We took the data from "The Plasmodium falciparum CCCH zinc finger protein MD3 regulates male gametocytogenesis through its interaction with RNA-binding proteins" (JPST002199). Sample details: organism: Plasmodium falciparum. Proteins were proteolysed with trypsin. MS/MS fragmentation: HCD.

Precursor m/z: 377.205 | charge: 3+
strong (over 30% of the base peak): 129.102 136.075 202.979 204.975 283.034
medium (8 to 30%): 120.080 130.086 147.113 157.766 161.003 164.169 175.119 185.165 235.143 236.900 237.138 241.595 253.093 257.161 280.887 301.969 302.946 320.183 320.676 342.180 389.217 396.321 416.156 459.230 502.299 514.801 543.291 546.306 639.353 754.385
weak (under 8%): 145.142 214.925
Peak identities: 147.113 [y1] | 389.217 [y3] | 502.299 [y4] | 639.353 [y5] | 320.183 [y5(2+)] | 754.385 [y6] | 459.230 [y7(2+)] | 129.102 [y1-18] | 130.086 [y1-17] | 257.161 [y2-18] | 185.165 [a2] | 416.156 [internal-YDH] | 136.075 [imm. Y]
Peptide: IVYDHINQK
Chance of being right: 99%
PTMs: none | Monoisotopic mass: 1128.5928 Da | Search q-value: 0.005 | Peptide ends: one end was not made by the enzyme | Order not fixed by the main ion series: I1-V2, N7-Q8